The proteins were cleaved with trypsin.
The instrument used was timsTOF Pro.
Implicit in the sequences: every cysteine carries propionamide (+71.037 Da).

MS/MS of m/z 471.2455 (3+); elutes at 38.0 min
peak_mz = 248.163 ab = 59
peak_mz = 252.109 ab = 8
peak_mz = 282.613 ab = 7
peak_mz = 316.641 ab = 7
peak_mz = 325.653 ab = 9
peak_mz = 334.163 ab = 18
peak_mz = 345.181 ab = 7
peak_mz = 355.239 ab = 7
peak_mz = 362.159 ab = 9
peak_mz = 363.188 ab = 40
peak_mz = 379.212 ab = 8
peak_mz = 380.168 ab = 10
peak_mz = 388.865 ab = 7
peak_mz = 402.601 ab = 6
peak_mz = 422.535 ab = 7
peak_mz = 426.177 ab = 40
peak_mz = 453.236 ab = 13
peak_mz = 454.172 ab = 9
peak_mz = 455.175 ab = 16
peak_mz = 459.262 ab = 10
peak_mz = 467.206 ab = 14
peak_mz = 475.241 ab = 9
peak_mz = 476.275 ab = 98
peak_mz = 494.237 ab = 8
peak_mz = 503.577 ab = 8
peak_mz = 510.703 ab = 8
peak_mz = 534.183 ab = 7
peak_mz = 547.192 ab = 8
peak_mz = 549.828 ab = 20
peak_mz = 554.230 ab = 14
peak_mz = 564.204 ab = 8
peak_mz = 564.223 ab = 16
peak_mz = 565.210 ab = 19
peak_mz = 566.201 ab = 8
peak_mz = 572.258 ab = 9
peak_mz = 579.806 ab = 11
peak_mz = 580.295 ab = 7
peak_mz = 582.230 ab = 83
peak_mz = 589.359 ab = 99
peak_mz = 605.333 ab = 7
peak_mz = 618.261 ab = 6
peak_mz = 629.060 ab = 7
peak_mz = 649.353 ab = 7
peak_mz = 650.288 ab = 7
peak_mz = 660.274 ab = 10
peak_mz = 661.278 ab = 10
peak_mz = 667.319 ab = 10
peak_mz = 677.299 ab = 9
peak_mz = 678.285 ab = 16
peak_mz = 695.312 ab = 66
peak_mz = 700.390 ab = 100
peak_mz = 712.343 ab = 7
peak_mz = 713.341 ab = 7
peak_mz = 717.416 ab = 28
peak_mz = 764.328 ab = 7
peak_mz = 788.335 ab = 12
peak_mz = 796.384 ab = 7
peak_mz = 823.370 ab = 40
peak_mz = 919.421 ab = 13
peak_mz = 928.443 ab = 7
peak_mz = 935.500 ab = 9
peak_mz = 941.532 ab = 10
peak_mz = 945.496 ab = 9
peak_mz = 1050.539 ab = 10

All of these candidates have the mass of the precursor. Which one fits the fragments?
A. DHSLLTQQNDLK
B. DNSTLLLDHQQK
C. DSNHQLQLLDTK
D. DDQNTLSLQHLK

Chosen: C (DSNHQLQLLDTK).

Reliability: 99%
Peak annotations: y2 at 248.163 | y3 at 363.188 | y4 at 476.275 | y5 at 589.359 | y6 at 717.416 | y10 2+ at 605.333 | b4 at 454.172 | b5 at 582.230 | b6 at 695.312 | b7 at 823.370 | y3-H2O at 345.181 | y6-NH3 at 700.390 | y8-NH3 at 941.532 | b5-H2O at 564.223 | b5-NH3 at 565.210 | b5-H2O 2+ at 282.613 | b6-H2O at 677.299 | b6-NH3 at 678.285 | b8-NH3 at 919.421 | a4 at 426.177 | a6 at 667.319 | internal NH at 252.109 | internal HQL at 379.212 | internal NHQ at 380.168